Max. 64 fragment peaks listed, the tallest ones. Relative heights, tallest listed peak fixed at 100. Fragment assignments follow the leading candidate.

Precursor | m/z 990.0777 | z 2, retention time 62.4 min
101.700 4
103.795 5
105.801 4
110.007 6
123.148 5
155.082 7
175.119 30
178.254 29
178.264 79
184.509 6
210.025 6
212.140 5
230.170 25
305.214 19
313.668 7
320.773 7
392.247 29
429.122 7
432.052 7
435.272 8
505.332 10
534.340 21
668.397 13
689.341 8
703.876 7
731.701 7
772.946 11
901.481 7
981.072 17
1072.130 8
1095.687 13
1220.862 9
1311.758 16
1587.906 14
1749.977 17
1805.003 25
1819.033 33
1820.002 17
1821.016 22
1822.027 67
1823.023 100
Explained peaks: 175.119 y1 +R, 435.272 y3 +FI, 534.340 y4 +V, 1095.687 y6 +K(+304.21)E, 1311.758 y8 +SE, 1587.906 y10 +LY, 392.247 b1 +(+304.21)-S, 505.332 b2 +L, 668.397 b3 +Y, 772.946 b8++, 981.072 precursor-H2O++, 305.214 intact tag
Proposed peptide: (+304.21)-SLYSEK(+304.21)EVFIR
Estimated confidence: secure, 99%
Competing matches: n/a
Molecular formula: C79[13C]14H149N17[15N]4O25
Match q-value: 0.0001
Precursor neutral mass: 1978.141 Da
Order taken from the database: S4-E5, K6-E7, F9-I10

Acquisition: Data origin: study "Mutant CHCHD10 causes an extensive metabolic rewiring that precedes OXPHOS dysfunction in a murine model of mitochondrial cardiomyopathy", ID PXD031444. Taxonomy: Mus musculus. Experimental condition: material: heart. Protein digestion was performed with trypsin. Fragment spectra were generated by HCD and measured on Orbitrap Fusion Lumos.